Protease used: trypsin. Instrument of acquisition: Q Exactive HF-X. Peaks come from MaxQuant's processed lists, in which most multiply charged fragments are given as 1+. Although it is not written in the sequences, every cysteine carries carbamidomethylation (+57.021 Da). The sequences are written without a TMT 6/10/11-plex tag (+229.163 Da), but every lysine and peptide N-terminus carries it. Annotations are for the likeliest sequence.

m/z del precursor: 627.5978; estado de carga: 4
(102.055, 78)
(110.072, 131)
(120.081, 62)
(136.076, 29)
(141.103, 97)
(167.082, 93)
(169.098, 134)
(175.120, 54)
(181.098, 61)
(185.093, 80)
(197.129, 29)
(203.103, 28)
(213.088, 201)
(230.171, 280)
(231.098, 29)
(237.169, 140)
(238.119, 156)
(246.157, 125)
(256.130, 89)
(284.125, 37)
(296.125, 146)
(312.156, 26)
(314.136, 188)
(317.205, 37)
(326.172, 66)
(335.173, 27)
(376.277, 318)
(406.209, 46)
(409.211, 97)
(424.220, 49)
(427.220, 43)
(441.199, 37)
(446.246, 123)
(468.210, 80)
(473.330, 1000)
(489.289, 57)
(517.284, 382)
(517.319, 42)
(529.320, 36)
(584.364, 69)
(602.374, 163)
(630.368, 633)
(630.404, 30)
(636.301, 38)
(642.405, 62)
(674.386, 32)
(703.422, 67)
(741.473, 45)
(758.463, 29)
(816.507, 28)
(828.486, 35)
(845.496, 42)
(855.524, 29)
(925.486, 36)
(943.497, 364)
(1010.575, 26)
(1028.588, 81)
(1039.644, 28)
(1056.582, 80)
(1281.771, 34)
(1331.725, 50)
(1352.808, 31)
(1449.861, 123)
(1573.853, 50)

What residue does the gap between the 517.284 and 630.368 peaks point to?
The gap is 113.084, which matches leucine or isoleucine (L/I), residue mass 113.084.

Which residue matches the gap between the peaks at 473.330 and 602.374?
Difference 129.044, in line with glutamate (E) (residue mass 129.043).

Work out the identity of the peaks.
- imm(E), 102.055
- internal-PA-CO, 141.103
- internal-PS-H2O, 167.082
- internal-PA, 169.098
- internal-PS, 185.093
- internal-TE-CO, 203.103
- internal-PD, 213.088
- intact tag, 230.171
- internal-TE, 231.098
- y2++, 237.169
- internal-APS-H2O, 238.119
- internal-APS, 256.130
- internal-APD, 284.125
- internal-PTD-H2O, 296.125
- internal-PTD, 314.136
- b1, 317.205
- internal-DLP, 326.172
- y1, 376.277
- internal-PAPSA, 424.220
- internal-LPTD, 427.220
- b2, 446.246
- internal-PSAPD, 468.210
- y2, 473.330
- a3, 489.289
- b3, 517.284
- y3-H2O, 584.364
- y3, 602.374
- b4, 630.368
- y4, 703.422
- y5, 816.507
- b7-H2O, 925.486
- b7, 943.497
- y7-H2O, 1010.575
- y7, 1028.588
- b8, 1056.582

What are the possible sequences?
{"SEALPTDLPAPSAPDLTEPK": "99%"}

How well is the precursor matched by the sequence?
We calculate m/z 627.5966, so the error is +1.9 ppm.

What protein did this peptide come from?
Glucosidase 2 subunit beta (PRKCSH, P14314), residues 282 to 301.

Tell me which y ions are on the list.
y1, y2, y3, y4, y5 and y7.